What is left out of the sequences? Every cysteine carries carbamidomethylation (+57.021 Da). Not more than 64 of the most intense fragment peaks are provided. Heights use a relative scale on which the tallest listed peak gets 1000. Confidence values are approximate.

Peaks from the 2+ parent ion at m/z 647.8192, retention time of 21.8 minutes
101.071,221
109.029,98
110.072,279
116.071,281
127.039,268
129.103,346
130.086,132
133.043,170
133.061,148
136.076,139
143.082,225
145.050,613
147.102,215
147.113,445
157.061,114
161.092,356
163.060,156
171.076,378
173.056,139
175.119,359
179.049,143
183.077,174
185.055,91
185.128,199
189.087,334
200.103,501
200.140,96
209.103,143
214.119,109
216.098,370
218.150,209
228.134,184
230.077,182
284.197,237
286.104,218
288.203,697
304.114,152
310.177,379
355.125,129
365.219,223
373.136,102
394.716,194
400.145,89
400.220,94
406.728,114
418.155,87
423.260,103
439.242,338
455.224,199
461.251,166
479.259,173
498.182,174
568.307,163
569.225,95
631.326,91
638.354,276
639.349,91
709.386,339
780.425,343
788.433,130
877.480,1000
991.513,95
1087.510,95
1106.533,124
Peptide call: STDNPAASQIYK
Confidence: 99%
Error: +2.9 ppm; Intensity explained: 46%; Bond coverage: 9 of 11; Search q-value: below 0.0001; Precursor neutral mass: 1293.624 Da
Marked peaks:
101.071,221 "imm Q"
109.029,98 "unassigned"
110.072,279 "unassigned"
116.071,281 "unassigned"
127.039,268 "unassigned"
129.103,346 "y1-18"
130.086,132 "y1-17"
133.043,170 "unassigned"
133.061,148 "unassigned"
136.076,139 "imm Y"
143.082,225 "unassigned"
145.050,613 "unassigned"
147.102,215 "unassigned"
147.113,445 "y1"
157.061,114 "unassigned"
161.092,356 "a2"
163.060,156 "unassigned"
171.076,378 "b2-18"
173.056,139 "unassigned"
175.119,359 "unassigned"
179.049,143 "unassigned"
183.077,174 "unassigned"
185.055,91 "unassigned"
185.128,199 "unassigned"
189.087,334 "b2"
200.103,501 "unassigned"
200.140,96 "unassigned"
209.103,143 "unassigned"
214.119,109 "unassigned"
216.098,370 "unassigned"
218.150,209 "unassigned"
228.134,184 "unassigned"
230.077,182 "unassigned"
284.197,237 "unassigned"
286.104,218 "b3-18"
288.203,697 "unassigned"
304.114,152 "b3"
310.177,379 "y2"
355.125,129 "unassigned"
365.219,223 "unassigned"
373.136,102 "unassigned"
394.716,194 "unassigned"
400.145,89 "b4-18"
400.220,94 "internal-ASQI"
406.728,114 "unassigned"
418.155,87 "b4"
423.260,103 "y3"
439.242,338 "y8^2"
455.224,199 "internal-PAASQ"
461.251,166 "unassigned"
479.259,173 "unassigned"
498.182,174 "b5-17"
568.307,163 "internal-PAASQI"
569.225,95 "b6-17"
631.326,91 "unassigned"
638.354,276 "y5"
639.349,91 "unassigned"
709.386,339 "y6"
780.425,343 "y7"
788.433,130 "unassigned"
877.480,1000 "y8"
991.513,95 "y9"
1087.510,95 "unassigned"
1106.533,124 "y10"

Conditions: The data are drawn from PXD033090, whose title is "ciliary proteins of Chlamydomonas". The analysed material came from Chlamydomonas reinhardtii. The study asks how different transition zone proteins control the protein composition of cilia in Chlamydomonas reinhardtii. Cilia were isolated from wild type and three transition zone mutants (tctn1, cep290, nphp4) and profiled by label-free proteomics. Cilia isolated by pH shock deciliation and sucrose gradient; RIPA lysis, acetone precipitation, reduction/alkylation, trypsin digestion in SDC; nano-LC C18 (EASY-nLC1200) on Q Exactive HF-X, DDA top 20 HCD; label-free quantification. Experimental condition: strain: 21gr (CC-1690, mt+); genotype: wild type; material: cilia. Peptides were produced with trypsin as the protease. The spectra were recorded with HCD fragmentation.